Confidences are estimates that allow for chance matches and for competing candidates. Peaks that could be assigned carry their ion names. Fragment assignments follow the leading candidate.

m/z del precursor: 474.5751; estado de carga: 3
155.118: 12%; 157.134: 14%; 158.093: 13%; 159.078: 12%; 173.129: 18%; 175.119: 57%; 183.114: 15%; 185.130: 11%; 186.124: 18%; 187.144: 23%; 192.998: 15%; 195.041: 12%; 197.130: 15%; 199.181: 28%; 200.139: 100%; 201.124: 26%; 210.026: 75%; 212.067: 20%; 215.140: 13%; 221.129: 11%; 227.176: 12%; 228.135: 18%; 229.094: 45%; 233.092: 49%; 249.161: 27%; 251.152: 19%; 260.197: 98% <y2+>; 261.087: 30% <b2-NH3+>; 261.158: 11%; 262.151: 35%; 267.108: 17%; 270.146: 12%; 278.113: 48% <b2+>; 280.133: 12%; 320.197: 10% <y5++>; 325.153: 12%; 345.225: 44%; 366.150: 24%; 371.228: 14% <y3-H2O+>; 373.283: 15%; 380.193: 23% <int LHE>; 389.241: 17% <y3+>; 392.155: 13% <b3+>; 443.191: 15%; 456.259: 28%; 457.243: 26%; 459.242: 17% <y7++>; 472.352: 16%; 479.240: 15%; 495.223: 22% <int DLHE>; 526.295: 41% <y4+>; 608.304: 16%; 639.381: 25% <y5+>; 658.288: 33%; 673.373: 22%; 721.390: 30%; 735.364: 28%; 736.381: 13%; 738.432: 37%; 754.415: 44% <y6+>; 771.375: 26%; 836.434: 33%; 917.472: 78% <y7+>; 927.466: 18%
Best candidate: YNNIYDLHEIK - 99%
Mods: none; Bonds covered: 8 of 10; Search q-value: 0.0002; Measured neutral mass: 1420.703 Da; Order taken from the database: Y1-N2, I10-K11

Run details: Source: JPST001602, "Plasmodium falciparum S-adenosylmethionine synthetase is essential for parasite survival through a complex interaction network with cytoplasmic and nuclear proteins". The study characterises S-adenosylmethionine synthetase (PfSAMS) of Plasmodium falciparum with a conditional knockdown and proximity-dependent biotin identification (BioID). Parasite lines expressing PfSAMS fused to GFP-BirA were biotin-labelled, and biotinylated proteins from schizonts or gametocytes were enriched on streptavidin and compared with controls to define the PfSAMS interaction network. Sample details: organism: Plasmodium falciparum; strain: NF54; extract: streptavidin pull-down of biotinylated proteins; method: nanoLC-MS/MS Orbitrap Exploris 480 DDA positive mode. Protease for the digest: trypsin. Fragmentation = HCD.